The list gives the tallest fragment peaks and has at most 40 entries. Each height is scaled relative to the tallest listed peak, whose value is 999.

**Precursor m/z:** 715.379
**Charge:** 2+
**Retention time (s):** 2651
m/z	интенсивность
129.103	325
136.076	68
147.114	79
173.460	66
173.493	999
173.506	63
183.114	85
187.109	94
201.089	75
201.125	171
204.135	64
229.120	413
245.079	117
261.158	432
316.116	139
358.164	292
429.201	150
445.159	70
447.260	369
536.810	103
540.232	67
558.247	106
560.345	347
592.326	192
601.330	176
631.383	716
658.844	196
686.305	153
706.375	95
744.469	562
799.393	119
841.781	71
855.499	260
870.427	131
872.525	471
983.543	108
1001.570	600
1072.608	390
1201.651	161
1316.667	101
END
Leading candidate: LDEAEQLALK[+58.0055]GGK (35%); or LDEAEQIALK[+58.0055]GGK (35%); or something else (30%)
I/L variants: identical fragment masses.
Measured neutral mass: 1428.743 Da
What each peak is (best match): {"147.114": "y1", "204.135": "y2", "261.158": "y3", "447.260": "y4", "560.345": "y5", "631.383": "y6", "744.469": "y7", "872.525": "y8", "1001.570": "y9", "1072.608": "y10", "536.810": "y10^2", "1201.651": "y11", "601.330": "y11^2", "658.844": "y12^2", "229.120": "b2", "358.164": "b3", "429.201": "b4", "558.247": "b5", "686.305": "b6", "799.393": "b7", "870.427": "b8", "129.103": "y1-18", "187.109": "y2-17", "855.499": "y8-17", "592.326": "y11-18^2", "540.232": "b5-18", "201.125": "a2", "706.375": "precursor-18^2", "201.089": "EA internal", "245.079": "DE internal", "316.116": "DEA internal", "445.159": "DEAE internal"}

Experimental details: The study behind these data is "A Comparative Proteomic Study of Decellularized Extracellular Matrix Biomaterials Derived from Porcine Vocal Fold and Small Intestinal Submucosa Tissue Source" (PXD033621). Species of origin: Sus scrofa. Conditions of this sample: material: vocal fold; treatment: native (not decellularized). The digest was prepared with trypsin. Instrument: Orbitrap Fusion.